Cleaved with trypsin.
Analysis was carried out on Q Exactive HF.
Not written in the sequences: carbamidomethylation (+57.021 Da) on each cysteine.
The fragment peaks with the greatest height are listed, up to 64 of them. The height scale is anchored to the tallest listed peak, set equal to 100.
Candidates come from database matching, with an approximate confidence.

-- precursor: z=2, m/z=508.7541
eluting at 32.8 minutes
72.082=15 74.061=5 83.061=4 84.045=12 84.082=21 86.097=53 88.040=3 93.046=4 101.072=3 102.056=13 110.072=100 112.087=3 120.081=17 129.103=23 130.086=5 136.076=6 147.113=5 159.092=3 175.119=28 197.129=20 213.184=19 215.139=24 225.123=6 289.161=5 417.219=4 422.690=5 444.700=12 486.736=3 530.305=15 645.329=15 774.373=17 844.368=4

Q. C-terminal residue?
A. R, arginine.

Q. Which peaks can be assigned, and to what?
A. 175.119 -> y1 +R | 289.161 -> y2 +N | 417.219 -> y3 +Q | 530.305 -> y4 +L | 645.329 -> y5 +D | 774.373 -> y6 +E | 225.123 -> b2-H2O | 102.056 -> a1 | 215.139 -> a2 | 84.045 -> imm. E-H2O | 86.097 -> imm. L/I | 88.040 -> imm. D | 101.072 -> imm. Q | 112.087 -> imm. R-NH3

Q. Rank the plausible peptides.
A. ELEDLQNR, probability 0.99